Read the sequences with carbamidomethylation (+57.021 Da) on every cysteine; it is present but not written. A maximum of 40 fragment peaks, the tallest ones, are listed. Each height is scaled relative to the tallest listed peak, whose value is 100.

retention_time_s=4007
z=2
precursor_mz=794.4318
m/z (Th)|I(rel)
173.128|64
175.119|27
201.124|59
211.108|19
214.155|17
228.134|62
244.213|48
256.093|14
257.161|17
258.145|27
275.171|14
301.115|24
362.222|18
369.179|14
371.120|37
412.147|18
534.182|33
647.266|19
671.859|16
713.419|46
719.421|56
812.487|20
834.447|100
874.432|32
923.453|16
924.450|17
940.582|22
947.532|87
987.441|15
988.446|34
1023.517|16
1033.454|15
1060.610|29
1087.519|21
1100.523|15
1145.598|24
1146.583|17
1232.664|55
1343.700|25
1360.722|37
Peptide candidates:
- VQQGDILN(+0.98)GQVIFR [confident]
Mods: deamidation on N8 | Elemental formula: C70H114N20O22 | Calculated mass: 1586.8417 Da | Cleavages seen: 7 of 13
Fragment annotation: y1+ 175.119; y6+ 719.421; y7+ 834.447; y8+ 947.532; y9+ 1060.610; y11+ 1232.664; y12+ 1360.722; b2+ 228.134; y12-NH3+ 1343.700; y12-H2O++ 671.859; b2-NH3+ 211.108; internal QGD 301.115

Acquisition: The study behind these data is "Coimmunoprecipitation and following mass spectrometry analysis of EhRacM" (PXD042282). The analysed material came from Entamoeba histolytica HM-1:IMSS. Sample details: strain: HM-1:IMSS; material: trophozoites; genotype: HA-EhRacM overexpression; treatment: DSP crosslinking; medium: BIS medium; extract: anti-HA co-immunoprecipitation eluate. The peptides result from digestion with trypsin. Tandem mass spectra were obtained on Orbitrap Fusion Lumos.